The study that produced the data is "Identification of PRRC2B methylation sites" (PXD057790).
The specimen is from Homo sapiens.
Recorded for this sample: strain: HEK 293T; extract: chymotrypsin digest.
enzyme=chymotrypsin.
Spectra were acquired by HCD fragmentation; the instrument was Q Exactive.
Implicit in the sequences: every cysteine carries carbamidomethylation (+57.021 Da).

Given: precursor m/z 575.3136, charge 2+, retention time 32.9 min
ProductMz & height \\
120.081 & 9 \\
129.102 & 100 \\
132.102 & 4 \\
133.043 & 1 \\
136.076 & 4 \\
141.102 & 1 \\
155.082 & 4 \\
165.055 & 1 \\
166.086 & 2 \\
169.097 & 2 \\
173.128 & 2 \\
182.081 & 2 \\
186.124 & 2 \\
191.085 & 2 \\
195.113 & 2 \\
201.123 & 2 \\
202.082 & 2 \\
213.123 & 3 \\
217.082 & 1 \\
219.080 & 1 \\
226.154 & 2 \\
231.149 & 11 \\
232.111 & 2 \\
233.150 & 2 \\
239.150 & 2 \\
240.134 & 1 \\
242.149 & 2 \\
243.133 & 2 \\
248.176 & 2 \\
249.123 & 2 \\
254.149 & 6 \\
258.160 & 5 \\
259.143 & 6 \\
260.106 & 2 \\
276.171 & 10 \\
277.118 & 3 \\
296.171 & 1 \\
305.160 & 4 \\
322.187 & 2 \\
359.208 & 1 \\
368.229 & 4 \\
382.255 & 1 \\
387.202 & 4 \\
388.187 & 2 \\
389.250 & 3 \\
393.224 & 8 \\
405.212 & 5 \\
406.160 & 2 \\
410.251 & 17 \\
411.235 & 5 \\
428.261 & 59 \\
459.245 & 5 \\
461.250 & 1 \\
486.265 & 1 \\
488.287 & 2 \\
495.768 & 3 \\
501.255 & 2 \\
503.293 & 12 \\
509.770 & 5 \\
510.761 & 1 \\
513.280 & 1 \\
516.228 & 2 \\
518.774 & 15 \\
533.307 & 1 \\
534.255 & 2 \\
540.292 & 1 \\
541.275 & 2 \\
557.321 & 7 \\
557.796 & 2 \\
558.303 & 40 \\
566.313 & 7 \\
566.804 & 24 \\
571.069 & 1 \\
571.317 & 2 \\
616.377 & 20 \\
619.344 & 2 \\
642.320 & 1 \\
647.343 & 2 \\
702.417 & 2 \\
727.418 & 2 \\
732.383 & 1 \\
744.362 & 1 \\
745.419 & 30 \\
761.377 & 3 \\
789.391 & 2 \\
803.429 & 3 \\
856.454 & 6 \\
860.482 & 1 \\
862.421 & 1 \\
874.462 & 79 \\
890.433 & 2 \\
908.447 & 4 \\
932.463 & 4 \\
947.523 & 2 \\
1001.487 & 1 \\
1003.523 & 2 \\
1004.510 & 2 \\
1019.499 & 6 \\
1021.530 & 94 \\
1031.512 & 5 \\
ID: KFEELNRTL, probability 90%
Mods: none
Molecular formula: C51H84N14O16
Monoisotopic mass: 1148.6190 Da
Mass error: -5.5 ppm
Share of listed intensity explained: 49%
Cleavages seen: 8 of 8
Protein match: Eukaryotic translation initiation factor 3 subunit L (EIF3L, Q9Y262)
Species: Homo sapiens
Specificity: one end was not made by the enzyme
Residues whose order the peaks leave open: none
Ions assigned: 120.081 [imm(F)], 132.102 [y1], 233.150 [y2], 243.133 [internal EL], 248.176 [a2], 249.123 [internal FE-28], 258.160 [b2-18], 259.143 [b2-17], 276.171 [b2], 277.118 [internal FE], 387.202 [b3-18], 388.187 [b3-17], 389.250 [y3], 405.212 [b3], 406.160 [internal FEE], 459.245 [b7^2], 486.265 [y4-17], 501.255 [b8-17^2], 503.293 [y4], 509.770 [b8^2], 513.280 [internal ELNR], 534.255 [b4], 566.313 [parent-18^2], 566.804 [parent-17^2], 616.377 [y5], 619.344 [a5], 647.343 [b5], 744.362 [b6-17], 745.419 [y6], 761.377 [b6], 856.454 [y7-18], 874.462 [y7], 1003.523 [y8-18], 1004.510 [y8-17], 1021.530 [y8]